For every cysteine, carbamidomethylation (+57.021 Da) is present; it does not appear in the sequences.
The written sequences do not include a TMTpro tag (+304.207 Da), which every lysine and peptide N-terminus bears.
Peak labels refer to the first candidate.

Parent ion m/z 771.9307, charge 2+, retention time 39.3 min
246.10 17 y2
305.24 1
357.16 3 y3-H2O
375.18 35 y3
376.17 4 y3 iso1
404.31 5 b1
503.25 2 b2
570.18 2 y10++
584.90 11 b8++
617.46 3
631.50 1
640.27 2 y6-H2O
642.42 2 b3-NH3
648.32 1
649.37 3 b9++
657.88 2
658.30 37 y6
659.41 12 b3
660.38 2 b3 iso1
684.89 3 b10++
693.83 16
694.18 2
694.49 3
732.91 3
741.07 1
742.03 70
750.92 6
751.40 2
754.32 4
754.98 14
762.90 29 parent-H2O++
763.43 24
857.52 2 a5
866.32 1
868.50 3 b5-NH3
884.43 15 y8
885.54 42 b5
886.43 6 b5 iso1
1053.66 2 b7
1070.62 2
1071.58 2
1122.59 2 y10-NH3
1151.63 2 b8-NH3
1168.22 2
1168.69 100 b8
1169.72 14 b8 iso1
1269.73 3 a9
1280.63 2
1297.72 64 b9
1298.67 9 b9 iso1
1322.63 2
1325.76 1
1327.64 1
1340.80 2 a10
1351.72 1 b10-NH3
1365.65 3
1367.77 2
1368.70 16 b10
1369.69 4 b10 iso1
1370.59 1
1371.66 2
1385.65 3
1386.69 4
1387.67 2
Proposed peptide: VVRPEPADEAR
How sure: almost certain, 99%
PTMs: only the fixed ones; Theoretical neutral mass: 1541.8486 Da; Mass error: -1.2 ppm; Intensity explained: 71%; Backbone bonds with an ion: 8 of 10; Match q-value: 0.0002; Protein's organism: Streptomyces formicae; Neutral mass: 1541.847 Da; Order taken from the database: P4-E5, P6-A7

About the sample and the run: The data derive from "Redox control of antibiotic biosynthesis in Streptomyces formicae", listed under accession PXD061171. Organism(s): Streptomyces formicae. Conditions of this sample: material: whole-cell biomass; medium: SFM agar; time: 5 days growth. The protein sample was treated with trypsin for digestion. Spectra from Orbitrap Eclipse, fragmentation method CID. Low-resolution MS/MS; allow 0.5 m/z on fragment masses.